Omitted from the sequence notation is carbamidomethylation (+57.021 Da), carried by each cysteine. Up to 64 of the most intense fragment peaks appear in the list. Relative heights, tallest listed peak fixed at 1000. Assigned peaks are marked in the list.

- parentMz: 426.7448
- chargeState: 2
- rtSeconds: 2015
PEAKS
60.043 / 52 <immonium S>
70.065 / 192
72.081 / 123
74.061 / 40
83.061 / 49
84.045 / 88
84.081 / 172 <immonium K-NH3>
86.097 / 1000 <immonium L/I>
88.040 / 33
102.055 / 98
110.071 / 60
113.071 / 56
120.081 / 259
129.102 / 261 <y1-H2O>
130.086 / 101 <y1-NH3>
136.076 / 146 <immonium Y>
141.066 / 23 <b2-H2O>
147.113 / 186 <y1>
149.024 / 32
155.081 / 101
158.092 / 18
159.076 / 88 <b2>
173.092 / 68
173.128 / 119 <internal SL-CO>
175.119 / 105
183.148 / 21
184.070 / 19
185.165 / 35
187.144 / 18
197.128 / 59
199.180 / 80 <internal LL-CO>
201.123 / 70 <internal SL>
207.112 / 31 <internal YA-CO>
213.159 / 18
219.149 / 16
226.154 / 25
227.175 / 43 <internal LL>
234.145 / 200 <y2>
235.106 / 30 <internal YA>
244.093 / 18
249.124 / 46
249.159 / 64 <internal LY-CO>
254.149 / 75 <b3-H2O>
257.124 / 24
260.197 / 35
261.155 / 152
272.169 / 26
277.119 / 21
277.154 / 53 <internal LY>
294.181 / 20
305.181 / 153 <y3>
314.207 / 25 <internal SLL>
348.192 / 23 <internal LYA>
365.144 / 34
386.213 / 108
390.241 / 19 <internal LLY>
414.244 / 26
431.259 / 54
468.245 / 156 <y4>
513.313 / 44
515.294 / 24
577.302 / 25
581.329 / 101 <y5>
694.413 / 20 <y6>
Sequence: ASLLYASK [secure]
Modifications: none
Elemental formula: C39H65N9O12
Monoisotopic mass: 851.4753 Da
Error: -0.3 ppm
Matched intensity: 60%
Protein: Cytochrome b-c1 complex subunit 7 (O01374)
Taxon: Schistosoma mansoni
Observed mass: 851.475 Da

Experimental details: The sample is from Schistosoma mansoni. The sample: material: male posterior third (back end); time: adult, 45 days after mouse infection; sex: male. Digestion of the proteins employed trypsin.